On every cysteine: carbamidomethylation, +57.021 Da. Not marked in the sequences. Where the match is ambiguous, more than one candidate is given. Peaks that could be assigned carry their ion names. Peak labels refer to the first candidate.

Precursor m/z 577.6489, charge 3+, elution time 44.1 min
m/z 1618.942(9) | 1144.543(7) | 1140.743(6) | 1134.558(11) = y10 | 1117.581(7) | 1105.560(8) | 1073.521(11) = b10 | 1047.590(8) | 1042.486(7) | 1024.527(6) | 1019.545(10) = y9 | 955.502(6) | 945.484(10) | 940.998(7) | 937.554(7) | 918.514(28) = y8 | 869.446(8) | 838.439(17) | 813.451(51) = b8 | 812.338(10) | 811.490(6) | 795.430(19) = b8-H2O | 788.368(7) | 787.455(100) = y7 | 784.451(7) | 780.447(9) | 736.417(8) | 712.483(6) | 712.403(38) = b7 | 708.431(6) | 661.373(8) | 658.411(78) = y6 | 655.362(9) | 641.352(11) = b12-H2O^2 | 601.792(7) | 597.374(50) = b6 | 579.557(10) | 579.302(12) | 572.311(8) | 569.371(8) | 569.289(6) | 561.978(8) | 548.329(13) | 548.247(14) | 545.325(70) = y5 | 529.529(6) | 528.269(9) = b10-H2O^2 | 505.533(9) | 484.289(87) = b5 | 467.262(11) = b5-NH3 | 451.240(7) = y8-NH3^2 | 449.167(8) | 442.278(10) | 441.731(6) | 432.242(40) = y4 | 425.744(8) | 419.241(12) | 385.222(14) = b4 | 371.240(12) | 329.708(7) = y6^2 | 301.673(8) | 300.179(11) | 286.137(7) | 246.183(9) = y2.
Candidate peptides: {"KAANVIDTMELIGEVK": "99%"}
Mods: none
Calculated mass: 1729.9284 Da
Intensity explained: 64%
Bonds covered: 10 of 15
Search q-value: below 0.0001
Precursor neutral mass: 1729.925 Da

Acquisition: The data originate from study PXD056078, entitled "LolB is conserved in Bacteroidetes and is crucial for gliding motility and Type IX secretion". organism=Flavobacterium johnsoniae. Enzymatic digestion was performed using trypsin. MS/MS acquired on timsTOF Pro.